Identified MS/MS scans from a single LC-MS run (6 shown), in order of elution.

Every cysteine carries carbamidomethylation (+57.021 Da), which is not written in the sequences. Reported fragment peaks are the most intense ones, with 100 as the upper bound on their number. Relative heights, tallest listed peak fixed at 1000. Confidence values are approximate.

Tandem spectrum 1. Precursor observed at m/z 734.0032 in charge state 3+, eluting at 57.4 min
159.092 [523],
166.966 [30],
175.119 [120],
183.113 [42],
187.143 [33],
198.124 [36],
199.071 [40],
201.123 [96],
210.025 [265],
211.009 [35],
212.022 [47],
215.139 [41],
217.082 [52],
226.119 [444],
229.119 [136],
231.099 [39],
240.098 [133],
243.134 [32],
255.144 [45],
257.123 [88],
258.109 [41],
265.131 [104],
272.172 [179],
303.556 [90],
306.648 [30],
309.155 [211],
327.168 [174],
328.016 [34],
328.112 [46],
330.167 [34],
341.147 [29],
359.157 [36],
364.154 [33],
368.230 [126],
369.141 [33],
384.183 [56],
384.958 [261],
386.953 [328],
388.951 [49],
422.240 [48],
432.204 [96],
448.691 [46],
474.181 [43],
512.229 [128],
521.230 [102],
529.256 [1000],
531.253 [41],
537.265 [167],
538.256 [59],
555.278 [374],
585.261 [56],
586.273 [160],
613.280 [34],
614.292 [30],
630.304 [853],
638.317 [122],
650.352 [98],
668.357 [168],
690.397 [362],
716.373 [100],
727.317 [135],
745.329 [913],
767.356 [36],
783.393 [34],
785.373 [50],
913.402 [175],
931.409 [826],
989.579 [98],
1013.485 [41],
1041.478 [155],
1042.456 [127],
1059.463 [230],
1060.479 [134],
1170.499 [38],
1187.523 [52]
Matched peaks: 175.119 y1 +R, 272.172 y2 +P, 432.204 y3 +C, 529.256 y4 +P, 265.131 y4++, 630.304 y5 +T, 745.329 y6 +D, 931.409 y7 +W, 1059.463 y8 +Q, 1187.523 y9 +Q, 229.119 b2 +LD, 555.278 b5 +PQT, 668.357 b6 +L, 783.393 b7 +D, 1013.485 b9 +TE, 255.144 y2-NH3, 512.229 y4-NH3, 613.280 y5-NH3, 306.648 y5-H2O++, 727.317 y6-H2O, 913.402 y7-H2O, 521.230 y8-H2O++, 1170.499 y9-NH3, 585.261 y9-H2O++, 537.265 b5-H2O, 538.256 b5-NH3, 650.352 b6-H2O, 201.123 a2, 187.143 internal TL-CO, 198.124 internal PQ-CO, 199.071 internal DT-H2O, 215.139 internal TL, 217.082 internal DT, 226.119 internal PQ, 231.099 internal TE, 240.098 internal EQ-H2O, 257.123 internal QQ, 258.109 internal EQ, 309.155 internal PQT-H2O, 327.168 internal PQT, 330.167 internal TLD, 341.147 internal DPQ, 359.157 internal TEQ, 474.181 internal DTEQ, 159.092 immonium W
Proposed peptide: LDPQTLDTEQQWDTPCPR (very high, 99%)

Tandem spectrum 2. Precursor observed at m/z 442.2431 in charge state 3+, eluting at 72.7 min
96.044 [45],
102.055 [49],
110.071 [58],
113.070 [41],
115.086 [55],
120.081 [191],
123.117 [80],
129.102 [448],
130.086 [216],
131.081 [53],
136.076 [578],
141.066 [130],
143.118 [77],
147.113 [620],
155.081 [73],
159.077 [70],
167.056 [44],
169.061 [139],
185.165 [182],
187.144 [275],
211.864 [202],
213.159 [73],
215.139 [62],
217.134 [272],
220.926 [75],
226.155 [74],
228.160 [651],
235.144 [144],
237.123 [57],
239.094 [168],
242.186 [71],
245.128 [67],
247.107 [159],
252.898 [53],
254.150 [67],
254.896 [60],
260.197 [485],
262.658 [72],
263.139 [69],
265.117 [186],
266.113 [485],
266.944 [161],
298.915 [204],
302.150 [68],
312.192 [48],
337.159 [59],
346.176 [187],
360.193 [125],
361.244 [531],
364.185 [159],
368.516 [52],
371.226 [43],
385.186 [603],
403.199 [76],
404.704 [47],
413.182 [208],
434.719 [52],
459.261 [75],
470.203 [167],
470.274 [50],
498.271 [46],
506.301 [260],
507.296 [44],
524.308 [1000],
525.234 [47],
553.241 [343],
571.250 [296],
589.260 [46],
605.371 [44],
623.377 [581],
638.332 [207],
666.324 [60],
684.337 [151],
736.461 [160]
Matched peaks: 147.113 y1 +K, 260.197 y2 +I, 361.244 y3 +T, 524.308 y4 +Y, 262.658 y4++, 623.377 y5 +V, 312.192 y5++, 736.461 y6 +L, 589.260 b6, 129.102 y1-H2O, 130.086 y1-NH3, 242.186 y2-H2O, 506.301 y4-H2O, 605.371 y5-H2O, 169.061 b2-H2O, 266.113 b3-H2O, 413.182 b4-H2O, 470.203 b5-H2O, 571.250 b6-H2O, 684.337 b7-H2O, 102.055 a1, 159.077 a2, 155.081 internal GP, 185.165 internal LV-CO, 187.144 internal TL-CO, 213.159 internal LV, 215.139 internal TL, 217.134 internal PF-CO, 235.144 internal VY-CO, 237.123 internal YT-CO, 245.128 internal PF, 247.107 internal YT-H2O, 263.139 internal VY, 265.117 internal YT, 302.150 internal GPF, 346.176 internal VYT-H2O, 364.185 internal VYT, 371.226 internal GTLV, 403.199 internal PFGT, 120.081 immonium F, 136.076 immonium Y
Proposed peptide: EGPFGTLVYTIK (very high, 99%)

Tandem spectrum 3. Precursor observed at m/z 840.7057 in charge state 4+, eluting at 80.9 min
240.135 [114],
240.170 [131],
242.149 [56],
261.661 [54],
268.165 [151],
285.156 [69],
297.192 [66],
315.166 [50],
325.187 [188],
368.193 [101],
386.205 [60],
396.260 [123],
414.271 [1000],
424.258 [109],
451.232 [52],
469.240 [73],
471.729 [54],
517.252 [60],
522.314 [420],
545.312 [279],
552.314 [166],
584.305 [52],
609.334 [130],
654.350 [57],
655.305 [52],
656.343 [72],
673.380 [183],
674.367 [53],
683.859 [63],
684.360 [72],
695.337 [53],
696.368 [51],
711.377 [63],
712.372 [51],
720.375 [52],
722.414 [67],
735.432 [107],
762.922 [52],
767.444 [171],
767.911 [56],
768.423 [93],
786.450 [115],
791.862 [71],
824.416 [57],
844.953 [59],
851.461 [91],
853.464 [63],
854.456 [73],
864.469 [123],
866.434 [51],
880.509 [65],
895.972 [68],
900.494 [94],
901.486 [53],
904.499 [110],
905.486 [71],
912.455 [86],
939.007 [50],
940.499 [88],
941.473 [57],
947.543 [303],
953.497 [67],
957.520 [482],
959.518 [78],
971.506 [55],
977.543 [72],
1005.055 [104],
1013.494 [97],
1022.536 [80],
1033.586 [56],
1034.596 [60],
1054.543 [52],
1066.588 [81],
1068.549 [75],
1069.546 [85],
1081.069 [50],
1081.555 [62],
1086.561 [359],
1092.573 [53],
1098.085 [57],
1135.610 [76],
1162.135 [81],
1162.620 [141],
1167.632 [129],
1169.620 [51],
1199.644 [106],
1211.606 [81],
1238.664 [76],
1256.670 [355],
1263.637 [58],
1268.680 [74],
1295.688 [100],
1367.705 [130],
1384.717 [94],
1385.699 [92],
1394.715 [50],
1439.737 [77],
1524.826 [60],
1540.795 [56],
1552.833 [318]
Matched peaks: 414.271 y4, 545.312 y5 +M, 673.380 y6 +Q, 786.450 y7 +L, 900.494 y8 +N, 957.520 y9 +G, 1086.561 y10 +E, 1199.644 y11 +L, 1256.670 y12 +G, 1384.717 y13 +Q, 1540.795 y15 +GV, 904.499 y18++ +PGI, 315.166 b4, 386.205 b5 +A, 971.506 b11, 1068.549 b12 +P, 1169.620 b13 +T, 1268.680 b14 +V, 1439.737 b17 +GGG, 720.375 b17++, 1552.833 b18 +L, 939.007 b22++, 1081.069 b25++ +VQG, 396.260 y4-H2O, 656.343 y6-NH3, 940.499 y9-NH3, 1069.546 y10-NH3, 1238.664 y12-H2O, 1367.705 y13-NH3, 683.859 y13-H2O++, 684.360 y13-NH3++, 895.972 y18-NH3++, 240.135 b3-H2O, 368.193 b5-H2O, 469.240 b6-H2O, 655.305 b8-H2O, 953.497 b11-H2O, 654.350 b15-H2O++, 711.377 b17-H2O++, 767.911 b18-H2O++, 844.953 b20-H2O++, 901.486 b21-H2O++, 1524.826 a18, 242.149 internal LQ, 268.165 internal GLP, 285.156 internal GVQ, 325.187 internal GGLP, 424.258 internal PGIGV, 552.314 internal PGIGVQ
Proposed peptide: GSLGATGEIKGPTVGGGLPGIGVQGLEGNLQMPGIK (very high, 99%)

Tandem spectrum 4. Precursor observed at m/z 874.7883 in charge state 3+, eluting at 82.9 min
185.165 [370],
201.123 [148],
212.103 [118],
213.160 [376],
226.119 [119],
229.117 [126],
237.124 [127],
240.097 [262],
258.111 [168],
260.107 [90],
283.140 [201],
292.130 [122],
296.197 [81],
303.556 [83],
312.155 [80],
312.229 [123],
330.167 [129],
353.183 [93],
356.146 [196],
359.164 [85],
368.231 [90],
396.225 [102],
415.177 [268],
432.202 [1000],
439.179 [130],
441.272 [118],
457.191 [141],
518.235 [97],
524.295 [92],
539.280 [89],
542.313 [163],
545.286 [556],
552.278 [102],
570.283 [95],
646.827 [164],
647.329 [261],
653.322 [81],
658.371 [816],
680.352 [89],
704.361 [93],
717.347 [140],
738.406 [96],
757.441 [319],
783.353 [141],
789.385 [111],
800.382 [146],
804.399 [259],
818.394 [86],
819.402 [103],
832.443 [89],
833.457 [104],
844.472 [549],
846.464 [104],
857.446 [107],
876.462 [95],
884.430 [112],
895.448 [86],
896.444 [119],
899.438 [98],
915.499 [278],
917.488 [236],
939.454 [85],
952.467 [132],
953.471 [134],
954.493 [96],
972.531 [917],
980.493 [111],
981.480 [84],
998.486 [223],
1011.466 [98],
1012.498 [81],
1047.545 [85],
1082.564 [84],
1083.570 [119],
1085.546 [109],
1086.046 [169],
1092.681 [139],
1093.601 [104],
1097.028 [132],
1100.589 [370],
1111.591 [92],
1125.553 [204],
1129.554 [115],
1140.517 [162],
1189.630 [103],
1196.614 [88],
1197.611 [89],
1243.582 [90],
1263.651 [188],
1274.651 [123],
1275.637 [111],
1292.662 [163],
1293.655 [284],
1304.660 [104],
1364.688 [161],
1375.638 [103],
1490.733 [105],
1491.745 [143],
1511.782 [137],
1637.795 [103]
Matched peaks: 432.202 y3 +PCR, 545.286 y4 +L, 658.371 y5 +I, 757.441 y6 +V, 844.472 y7 +S, 915.499 y8 +A, 972.531 y9 +G, 1100.589 y10 +Q, 1263.651 y11 +Y, 1364.688 y12 +T, 1511.782 y13 +F, 213.160 b2 +LV, 312.229 b3 +V, 441.272 b4 +E, 542.313 b5 +T, 1111.591 b10, 415.177 y3-NH3, 1083.570 y10-NH3, 980.493 b9-H2O, 185.165 a2, 201.123 internal VE-CO, 229.117 internal VE, 292.130 internal YQ, 312.155 internal VET-H2O, 330.167 internal VET, 356.146 internal PEE, 457.191 internal ETPE, 717.347 internal PEETLF
Proposed peptide: LVVETPEETLFTYQGASVILPCR (very high, 99%)

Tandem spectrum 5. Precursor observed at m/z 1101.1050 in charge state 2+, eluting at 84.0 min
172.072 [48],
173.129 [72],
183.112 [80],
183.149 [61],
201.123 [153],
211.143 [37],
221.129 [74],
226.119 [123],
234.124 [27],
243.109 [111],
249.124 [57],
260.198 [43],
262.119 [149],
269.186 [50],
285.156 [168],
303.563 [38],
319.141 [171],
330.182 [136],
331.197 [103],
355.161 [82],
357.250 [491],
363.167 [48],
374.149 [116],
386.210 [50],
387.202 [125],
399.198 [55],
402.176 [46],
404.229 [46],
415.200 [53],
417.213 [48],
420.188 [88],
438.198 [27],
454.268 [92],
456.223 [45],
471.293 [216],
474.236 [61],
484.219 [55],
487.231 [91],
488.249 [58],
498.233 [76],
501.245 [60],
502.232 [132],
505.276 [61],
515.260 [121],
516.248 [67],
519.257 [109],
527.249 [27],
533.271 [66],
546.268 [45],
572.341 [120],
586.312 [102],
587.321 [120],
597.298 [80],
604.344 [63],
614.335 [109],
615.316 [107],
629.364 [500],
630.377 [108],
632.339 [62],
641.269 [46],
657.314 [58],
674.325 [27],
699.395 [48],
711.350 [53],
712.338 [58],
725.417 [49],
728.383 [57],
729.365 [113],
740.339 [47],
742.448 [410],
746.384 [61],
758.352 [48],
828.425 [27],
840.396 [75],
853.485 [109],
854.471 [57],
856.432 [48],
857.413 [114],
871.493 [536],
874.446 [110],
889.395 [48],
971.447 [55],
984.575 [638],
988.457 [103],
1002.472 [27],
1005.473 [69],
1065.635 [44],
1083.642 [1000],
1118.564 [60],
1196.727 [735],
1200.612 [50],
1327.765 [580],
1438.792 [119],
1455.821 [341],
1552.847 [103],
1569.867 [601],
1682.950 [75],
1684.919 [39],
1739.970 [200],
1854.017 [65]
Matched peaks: 260.198 y2 +LK, 357.250 y3 +P, 471.293 y4 +N, 572.341 y5 +T, 629.364 y6 +G, 742.448 y7 +L, 871.493 y8 +E, 984.575 y9 +I, 1083.642 y10 +V, 1196.727 y11 +I, 1327.765 y12 +M, 1455.821 y13 +Q, 1569.867 y14 +N, 1682.950 y15 +L, 1739.970 y16 +G, 1854.017 y17 +N, 201.123 b2 +VT, 519.257 b5 +FNG, 632.339 b6 +L, 746.384 b7 +N, 874.446 b8 +Q, 1118.564 b10 +MI, 454.268 y4-NH3, 725.417 y7-NH3, 853.485 y8-H2O, 1065.635 y10-H2O, 1438.792 y13-NH3, 1552.847 y14-NH3, 183.112 b2-H2O, 330.182 b3-H2O, 501.245 b5-H2O, 502.232 b5-NH3, 614.335 b6-H2O, 615.316 b6-NH3, 729.365 b7-NH3, 856.432 b8-H2O, 857.413 b8-NH3, 988.457 b9-NH3, 1200.612 b11-NH3, 173.129 a2, 604.344 a6, 172.072 internal NG, 183.149 internal PL-CO, 211.143 internal PL, 221.129 internal TF-CO, 234.124 internal FN-CO, 243.109 internal NQ, 249.124 internal TF, 262.119 internal FN, 285.156 internal NGL, 319.141 internal FNG, 363.167 internal TFN, 374.149 internal NQM, 399.198 internal NGLN, 420.188 internal TFNG, 487.231 internal LNQM
Proposed peptide: VTFNGLNQMIVIELGTNPLK (very high, 99%)

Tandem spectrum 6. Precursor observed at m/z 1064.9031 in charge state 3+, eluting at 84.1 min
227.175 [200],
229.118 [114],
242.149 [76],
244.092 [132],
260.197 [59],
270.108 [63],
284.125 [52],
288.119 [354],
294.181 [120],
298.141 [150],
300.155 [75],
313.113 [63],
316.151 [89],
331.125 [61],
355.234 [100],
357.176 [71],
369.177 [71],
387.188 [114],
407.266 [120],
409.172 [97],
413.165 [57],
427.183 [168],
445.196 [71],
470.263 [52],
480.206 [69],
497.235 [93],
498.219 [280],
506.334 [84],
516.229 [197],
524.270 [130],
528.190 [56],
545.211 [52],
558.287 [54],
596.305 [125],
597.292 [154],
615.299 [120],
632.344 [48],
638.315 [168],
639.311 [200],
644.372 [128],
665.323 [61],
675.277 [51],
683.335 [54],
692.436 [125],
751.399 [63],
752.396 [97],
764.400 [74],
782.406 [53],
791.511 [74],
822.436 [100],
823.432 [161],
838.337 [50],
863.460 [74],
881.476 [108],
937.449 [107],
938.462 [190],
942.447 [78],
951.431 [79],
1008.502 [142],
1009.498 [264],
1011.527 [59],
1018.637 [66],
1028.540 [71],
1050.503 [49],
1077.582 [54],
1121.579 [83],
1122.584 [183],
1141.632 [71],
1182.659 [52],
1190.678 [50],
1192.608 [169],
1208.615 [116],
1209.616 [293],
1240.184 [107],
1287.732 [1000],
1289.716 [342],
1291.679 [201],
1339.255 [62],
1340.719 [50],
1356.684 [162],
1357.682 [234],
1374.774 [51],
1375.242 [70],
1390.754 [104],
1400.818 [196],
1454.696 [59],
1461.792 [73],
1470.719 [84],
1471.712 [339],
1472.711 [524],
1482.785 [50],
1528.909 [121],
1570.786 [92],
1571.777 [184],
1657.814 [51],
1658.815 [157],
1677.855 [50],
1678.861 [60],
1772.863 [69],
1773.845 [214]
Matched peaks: 260.197 y2 +IK, 407.266 y3 +F, 506.334 y4 +V, 692.436 y6 +SV, 791.511 y7 +V, 1018.637 y9 +QV, 1190.678 y11 +GD, 1287.732 y12 +P, 644.372 y12++, 1400.818 y13 +I, 1528.909 y14 +K, 1182.659 y21++, 1240.184 y22++ +D, 1289.716 y23++ +V, 1339.255 y24++ +V, 1374.774 y25++ +A, 1482.785 y27++ +SE, 229.118 b2 +EV, 316.151 b3 +S, 445.196 b4 +E, 516.229 b5 +A, 615.299 b6 +V, 298.141 b3-H2O, 427.183 b4-H2O, 498.219 b5-H2O, 597.292 b6-H2O, 1192.608 b22-H2O++, 270.108 internal PGD, 288.119 internal SEA, 300.155 internal EAV, 387.188 internal VSEA, 497.235 internal PGDQV, 596.305 internal PGDQVV
Proposed peptide: EVSEAVVDTLESEYLKIPGDQVVSVVFIK (very high, 99%)

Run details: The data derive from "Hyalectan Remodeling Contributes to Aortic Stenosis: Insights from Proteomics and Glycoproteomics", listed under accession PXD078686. Source organism: Homo sapiens. Sample details: material: aortic valve leaflet; extract: 4 M guanidine hydrochloride extract (core matrisome), deglycosylated. Digestion enzyme: trypsin. Peptides were fragmented with HCD and the spectra were recorded on Q Exactive HF.